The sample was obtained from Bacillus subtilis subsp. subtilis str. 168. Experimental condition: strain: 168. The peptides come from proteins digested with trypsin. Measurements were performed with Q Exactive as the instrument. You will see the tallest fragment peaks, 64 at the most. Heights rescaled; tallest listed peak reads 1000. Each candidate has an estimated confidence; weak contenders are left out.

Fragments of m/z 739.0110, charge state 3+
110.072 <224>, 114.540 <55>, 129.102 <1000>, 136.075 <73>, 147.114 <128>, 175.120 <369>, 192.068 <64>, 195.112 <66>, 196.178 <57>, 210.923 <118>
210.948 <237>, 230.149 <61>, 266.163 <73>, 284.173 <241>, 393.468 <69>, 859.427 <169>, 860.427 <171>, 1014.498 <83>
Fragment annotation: 129.102 [y1-H2O]; 284.173 [y2]; 110.072 [immonium H]; 860.427 [y7+i]; 859.427 [y7]; 147.114 [y1]; 266.163 [y2-H2O]; 136.075 [immonium Y]; 230.149 [b2]
Call: KTFAYDEDEKEPDYTVHK
Assignment confidence: 0.60
Close rivals: none of these 0.40
Observed mass: 2214.011 Da